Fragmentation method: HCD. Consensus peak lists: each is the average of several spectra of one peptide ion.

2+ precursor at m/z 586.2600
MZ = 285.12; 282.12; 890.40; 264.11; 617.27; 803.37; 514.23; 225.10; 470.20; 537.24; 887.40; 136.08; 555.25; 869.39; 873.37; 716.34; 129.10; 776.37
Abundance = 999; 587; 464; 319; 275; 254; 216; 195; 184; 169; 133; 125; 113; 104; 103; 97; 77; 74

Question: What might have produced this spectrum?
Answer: SGHSSVFGQHE
Reliability: 99%

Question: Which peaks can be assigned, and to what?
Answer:
- HS internal, 225.10
- b3-H2O, 264.11
- b3, 282.12
- y2, 285.12
- y4, 470.20
- y9 2+, 514.23
- b6-H2O, 537.24
- b6, 555.25
- y5, 617.27
- y6, 716.34
- y7, 803.37
- b9-H2O, 869.39
- y8-NH3, 873.37
- b9, 887.40
- y8, 890.40

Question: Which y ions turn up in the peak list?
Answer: y2, y4, y5, y6, y7, y8 and y9.

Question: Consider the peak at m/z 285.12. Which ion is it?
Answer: Assignment for m/z 285.12: y2, i.e. the last 2 residues (HE), charge 1+.

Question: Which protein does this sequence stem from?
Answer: Hornerin (HRNR, Q86YZ3), residues 1278 to 1288.

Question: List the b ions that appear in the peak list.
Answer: b3, b6 and b9.